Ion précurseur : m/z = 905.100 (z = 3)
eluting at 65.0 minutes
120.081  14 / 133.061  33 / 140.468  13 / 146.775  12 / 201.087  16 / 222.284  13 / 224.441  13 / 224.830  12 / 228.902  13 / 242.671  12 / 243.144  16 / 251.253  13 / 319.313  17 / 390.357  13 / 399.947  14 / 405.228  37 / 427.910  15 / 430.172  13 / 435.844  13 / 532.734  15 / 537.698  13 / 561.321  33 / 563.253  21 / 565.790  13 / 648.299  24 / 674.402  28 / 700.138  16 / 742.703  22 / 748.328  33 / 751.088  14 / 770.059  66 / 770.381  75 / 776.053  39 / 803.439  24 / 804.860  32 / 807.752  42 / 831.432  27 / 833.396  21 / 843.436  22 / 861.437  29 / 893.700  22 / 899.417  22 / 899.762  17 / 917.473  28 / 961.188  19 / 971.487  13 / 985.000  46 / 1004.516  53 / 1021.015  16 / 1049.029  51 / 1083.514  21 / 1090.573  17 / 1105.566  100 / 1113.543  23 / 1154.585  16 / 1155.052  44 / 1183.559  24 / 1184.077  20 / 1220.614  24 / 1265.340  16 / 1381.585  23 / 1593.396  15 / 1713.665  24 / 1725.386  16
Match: EAFSLFDRDQDGNITSNELGVVMR
Conf.: 99%
Modified residues: none; Molecular formula: C115H181N33O41S; Calculated monoisotopic mass: 2712.2813 Da; Share of listed intensity explained: 35%; Bonds covered: 12 of 23; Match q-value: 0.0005
Peak identities:
| m/z | ion |
|---|---|
| 120.081 | F immonium |
| 201.087 | b2+ |
| 405.228 | y3+ |
| 532.734 | b9-NH3++ |
| 561.321 | y5+ |
| 674.402 | y6+ |
| 748.328 | b13++ |
| 803.439 | y7+ |
| 804.860 | b14++ |
| 899.417 | precursor-NH3+++ |
| 917.473 | y8+ |
| 1004.516 | y9+ |
| 1083.514 | y19++ |
| 1105.566 | y10+ |
| 1155.052 | b21++ |
| 1183.559 | y21++ |
| 1381.585 | b12+ |

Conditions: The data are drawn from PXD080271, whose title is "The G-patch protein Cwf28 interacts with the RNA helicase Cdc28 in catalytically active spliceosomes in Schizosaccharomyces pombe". The origin of the sample is Schizosaccharomyces pombe. Proteolytic enzyme: trypsin. Fragmentation was carried out by HCD, with LTQ Orbitrap Elite as the instrument.